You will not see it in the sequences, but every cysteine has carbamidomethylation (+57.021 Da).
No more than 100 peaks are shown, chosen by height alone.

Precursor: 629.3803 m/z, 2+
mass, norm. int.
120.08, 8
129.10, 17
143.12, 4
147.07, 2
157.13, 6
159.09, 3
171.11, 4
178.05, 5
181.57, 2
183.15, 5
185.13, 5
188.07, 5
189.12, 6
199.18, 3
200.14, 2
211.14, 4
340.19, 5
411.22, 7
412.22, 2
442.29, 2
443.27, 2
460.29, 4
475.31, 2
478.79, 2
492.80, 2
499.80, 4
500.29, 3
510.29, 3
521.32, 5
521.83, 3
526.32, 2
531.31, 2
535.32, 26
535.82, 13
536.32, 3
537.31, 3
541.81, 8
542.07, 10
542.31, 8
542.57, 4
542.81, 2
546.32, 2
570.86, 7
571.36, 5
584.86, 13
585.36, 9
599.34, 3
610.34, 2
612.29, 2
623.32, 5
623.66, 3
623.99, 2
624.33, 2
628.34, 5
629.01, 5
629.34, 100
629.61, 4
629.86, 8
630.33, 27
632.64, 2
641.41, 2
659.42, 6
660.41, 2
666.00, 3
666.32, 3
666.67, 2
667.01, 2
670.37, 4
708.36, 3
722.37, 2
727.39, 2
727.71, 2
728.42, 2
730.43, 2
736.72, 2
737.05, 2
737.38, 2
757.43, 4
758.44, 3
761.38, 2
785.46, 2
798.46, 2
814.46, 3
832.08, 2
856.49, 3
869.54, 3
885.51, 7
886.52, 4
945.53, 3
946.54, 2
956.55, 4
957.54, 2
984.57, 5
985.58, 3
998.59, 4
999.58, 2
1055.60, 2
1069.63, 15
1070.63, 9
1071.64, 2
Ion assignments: 189.12 y2 +VA, 599.34 y6, 670.37 y7 +A, 798.46 y8 +K, 945.53 y9 +F, 185.13 b2 +LA, 460.29 b4 +KF, 659.42 b6 +KA, 869.54 b8 +PL, 998.59 b9 +E, 499.80 b9++, 1069.63 b10 +A, 535.32 b10++, 584.86 b11++ +V, 171.11 y2-H2O, 1055.60 y10-H2O, 442.29 b4-H2O, 443.27 b4-NH3, 641.41 b6-H2O, 526.32 b10-H2O++, 157.13 a2, 120.08 imm F, 535.82 b10++ isotope, 585.36 b11++ isotope, 1070.63 b10 isotope, 1071.64 b10 2nd isotope
Leading candidate: LAKFKAPLEAVA [confident, 99%]
Formula: C60H100N14O15
Theoretical neutral mass: 1256.7493 Da
Error: -2.6 ppm
Matched intensity: 30%
Cleavages seen: 9 of 11
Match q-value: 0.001
Taxon: Homo sapiens
Observed mass: 1256.746 Da
Order not fixed by the main ion series: L1-A2, P7-L8

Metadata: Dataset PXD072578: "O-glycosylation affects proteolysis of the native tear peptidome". Material from Homo sapiens was analysed. Recorded for this sample: material: tear fluid; extract: endogenous peptides (10 kDa filtrate). The analysis was done without digesting the sample with a protease. Instrument: Orbitrap Eclipse (fragmentation by HCD).